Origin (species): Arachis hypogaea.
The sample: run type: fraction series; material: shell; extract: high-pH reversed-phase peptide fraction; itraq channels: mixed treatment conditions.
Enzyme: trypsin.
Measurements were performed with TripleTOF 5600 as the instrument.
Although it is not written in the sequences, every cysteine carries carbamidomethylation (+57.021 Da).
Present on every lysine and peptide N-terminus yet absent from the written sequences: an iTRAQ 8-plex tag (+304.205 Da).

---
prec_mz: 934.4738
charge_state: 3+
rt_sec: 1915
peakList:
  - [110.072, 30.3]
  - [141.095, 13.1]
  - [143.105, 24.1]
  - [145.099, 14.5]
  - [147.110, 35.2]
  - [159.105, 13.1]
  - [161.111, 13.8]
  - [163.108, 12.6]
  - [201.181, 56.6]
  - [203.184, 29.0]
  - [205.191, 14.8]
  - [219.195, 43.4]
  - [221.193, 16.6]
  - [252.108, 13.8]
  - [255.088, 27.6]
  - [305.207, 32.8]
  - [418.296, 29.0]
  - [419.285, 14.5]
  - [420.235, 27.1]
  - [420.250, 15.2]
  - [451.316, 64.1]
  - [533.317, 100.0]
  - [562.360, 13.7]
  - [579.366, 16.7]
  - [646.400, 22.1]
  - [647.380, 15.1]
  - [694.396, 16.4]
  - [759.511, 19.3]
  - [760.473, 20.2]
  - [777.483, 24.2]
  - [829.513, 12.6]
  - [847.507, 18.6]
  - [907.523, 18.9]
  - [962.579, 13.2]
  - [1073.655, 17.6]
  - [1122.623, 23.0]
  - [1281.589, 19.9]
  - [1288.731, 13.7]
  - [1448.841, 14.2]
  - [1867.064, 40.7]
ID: DLNTVFDGDFHNPTFPAGTK 60%
Observed mass: 2800.400 Da
Annotated peaks: 451.316 is y1 | 777.483 is y5 | 420.235 is b1 | 533.317 is b2 | 907.523 is y6-NH3 | 110.072 is immonium H